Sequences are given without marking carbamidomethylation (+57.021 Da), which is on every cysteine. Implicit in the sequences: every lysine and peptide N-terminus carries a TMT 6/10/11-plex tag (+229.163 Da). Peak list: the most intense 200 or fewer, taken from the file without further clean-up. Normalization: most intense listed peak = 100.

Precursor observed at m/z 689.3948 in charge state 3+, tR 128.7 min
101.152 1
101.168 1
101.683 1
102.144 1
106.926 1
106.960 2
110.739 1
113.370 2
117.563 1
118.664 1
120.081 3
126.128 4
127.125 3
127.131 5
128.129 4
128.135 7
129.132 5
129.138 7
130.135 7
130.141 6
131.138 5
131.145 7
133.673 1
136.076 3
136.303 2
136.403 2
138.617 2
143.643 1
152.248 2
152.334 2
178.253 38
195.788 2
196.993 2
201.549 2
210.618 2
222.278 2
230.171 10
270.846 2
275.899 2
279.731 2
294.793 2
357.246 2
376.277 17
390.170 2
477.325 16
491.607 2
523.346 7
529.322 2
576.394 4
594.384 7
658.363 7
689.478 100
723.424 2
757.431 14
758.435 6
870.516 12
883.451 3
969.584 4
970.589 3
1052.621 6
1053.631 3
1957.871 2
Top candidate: LGEEVLVTLCEAFK
Confidence: near certain
Could also be: nothing close
PTMs: only the fixed ones; Monoisotopic mass: 2065.1535 Da; Error: +4.4 ppm; Explained intensity: 44%; From protein: Transcriptional regulator, MerR family (Dhaf_1083, B8FZR9); Residues: 169-182; Neutral mass: 2065.163 Da; Residues whose order the peaks leave open: L1-E3, T8-L9
Peak assignments: 376.277 [y1 +K], 523.346 [y2 +F], 594.384 [y3 +A], 723.424 [y4 +E], 883.451 [y5 +C], 529.322 [b3 +LGE], 658.363 [b4 +E], 757.431 [b5 +V], 870.516 [b6 +L], 969.584 [b7 +V], 1052.621 [b8-H2O], 120.081 [imm F], 230.171 [cleaved tag], 126.128 [tag reporter], 127.125 [tag reporter], 127.131 [tag reporter], 128.129 [tag reporter], 128.135 [tag reporter], 129.132 [tag reporter], 129.138 [tag reporter], 130.135 [tag reporter], 130.141 [tag reporter], 131.138 [tag reporter], 131.145 [tag reporter], 758.435 [b5 13C], 970.589 [b7 13C], 1053.631 [b8-H2O 13C]

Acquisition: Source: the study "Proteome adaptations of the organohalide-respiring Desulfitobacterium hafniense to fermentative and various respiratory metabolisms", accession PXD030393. The sample was taken from Desulfitobacterium hafniense DCB-2. Recorded for this sample: strain: DCB-2; material: cells; extract: OFF-Gel peptide fraction; fraction: 01. The peptides come from proteins digested with trypsin. Precursors were fragmented using HCD; instrument: Orbitrap Fusion Lumos.